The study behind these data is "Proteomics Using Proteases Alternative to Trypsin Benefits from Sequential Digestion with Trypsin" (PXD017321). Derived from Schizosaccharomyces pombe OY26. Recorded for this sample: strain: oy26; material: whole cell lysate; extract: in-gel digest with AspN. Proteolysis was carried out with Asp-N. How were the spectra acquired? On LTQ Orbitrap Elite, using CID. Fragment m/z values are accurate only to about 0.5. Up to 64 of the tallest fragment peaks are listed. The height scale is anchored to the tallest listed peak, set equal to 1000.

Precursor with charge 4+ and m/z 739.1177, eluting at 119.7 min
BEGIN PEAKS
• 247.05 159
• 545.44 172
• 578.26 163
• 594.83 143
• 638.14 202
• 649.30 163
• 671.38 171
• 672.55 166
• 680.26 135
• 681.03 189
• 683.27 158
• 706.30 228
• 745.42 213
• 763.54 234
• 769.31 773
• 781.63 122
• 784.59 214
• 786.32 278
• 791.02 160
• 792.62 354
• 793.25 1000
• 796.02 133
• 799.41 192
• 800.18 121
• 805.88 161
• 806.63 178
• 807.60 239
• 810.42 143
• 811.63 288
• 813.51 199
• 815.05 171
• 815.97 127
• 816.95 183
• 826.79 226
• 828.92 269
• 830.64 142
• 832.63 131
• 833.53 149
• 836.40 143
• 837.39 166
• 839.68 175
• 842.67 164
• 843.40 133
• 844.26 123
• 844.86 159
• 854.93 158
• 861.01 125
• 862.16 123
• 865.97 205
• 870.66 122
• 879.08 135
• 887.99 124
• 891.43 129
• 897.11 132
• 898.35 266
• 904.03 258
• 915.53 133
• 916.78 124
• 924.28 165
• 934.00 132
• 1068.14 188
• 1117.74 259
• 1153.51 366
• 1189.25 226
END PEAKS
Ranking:
  DGTTTATVLTRAIFSETVRNVAAGC[Carbamidomethyl]NPM - 90%
Modified residues: carbamidomethylation on C25 | Formula: C123H205N37O43S2 | Monoisotopic mass: 2952.4433 Da | Precursor mass error: -0.6 ppm | Bonds covered: 5 of 27 | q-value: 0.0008 | From protein: Heat shock protein 60, mitochondrial (hsp60, Q09864) | Position in protein: 118-145 | Species: Schizosaccharomyces pombe | Measured neutral mass: 2952.442 Da
Ions assigned: y2 (247.05) | y5 (578.26) | y6 (649.30) | y10²⁺ (545.44) | b20²⁺ (1068.14) | b22³⁺ (769.31) | b23³⁺ (793.25) | b12²⁺ or y11²⁺ (594.83) | y15²⁺ or y23³⁺ (826.79) | b21²⁺ or b11 (1117.74) | y21²⁺ or b22²⁺ (1153.51)